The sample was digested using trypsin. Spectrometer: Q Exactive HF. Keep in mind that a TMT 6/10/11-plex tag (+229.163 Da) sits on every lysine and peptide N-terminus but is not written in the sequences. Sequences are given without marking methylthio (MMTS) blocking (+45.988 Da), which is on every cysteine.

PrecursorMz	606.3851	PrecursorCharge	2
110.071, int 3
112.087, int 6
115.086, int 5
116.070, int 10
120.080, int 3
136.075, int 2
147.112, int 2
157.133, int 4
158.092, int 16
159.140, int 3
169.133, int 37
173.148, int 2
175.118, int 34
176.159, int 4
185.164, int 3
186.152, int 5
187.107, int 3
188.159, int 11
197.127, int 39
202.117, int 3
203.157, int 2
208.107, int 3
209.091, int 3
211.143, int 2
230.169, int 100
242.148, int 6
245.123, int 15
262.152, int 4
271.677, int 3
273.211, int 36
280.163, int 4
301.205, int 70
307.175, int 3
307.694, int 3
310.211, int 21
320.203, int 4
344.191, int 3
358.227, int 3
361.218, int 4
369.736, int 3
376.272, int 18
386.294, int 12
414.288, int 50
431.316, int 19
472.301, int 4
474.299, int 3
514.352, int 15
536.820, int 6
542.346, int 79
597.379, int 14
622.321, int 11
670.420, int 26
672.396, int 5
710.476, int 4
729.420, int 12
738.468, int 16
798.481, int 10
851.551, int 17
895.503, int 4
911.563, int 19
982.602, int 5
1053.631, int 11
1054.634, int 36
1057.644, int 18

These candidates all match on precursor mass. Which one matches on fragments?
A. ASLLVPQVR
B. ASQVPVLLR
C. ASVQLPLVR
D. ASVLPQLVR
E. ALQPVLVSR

E; ALQPVLVSR.

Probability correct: 99%
Annotation:
112.087: imm. R-17
158.092: y1-17
169.133: int. PV-28
175.118: y1
187.107: int. VS
197.127: int. PV
230.169: cleaved tag
242.148: int. LQ
245.123: y2-17
262.152: y2
273.211: a1
301.205: b1
310.211: int. PVL
344.191: y3-17
361.218: y3
386.294: a2
414.288: b2
474.299: y4
514.352: a3
542.346: b3
597.379: parent-18(2+)
670.420: y6
710.476: a5
738.468: b5
798.481: y7
851.551: b6
911.563: y8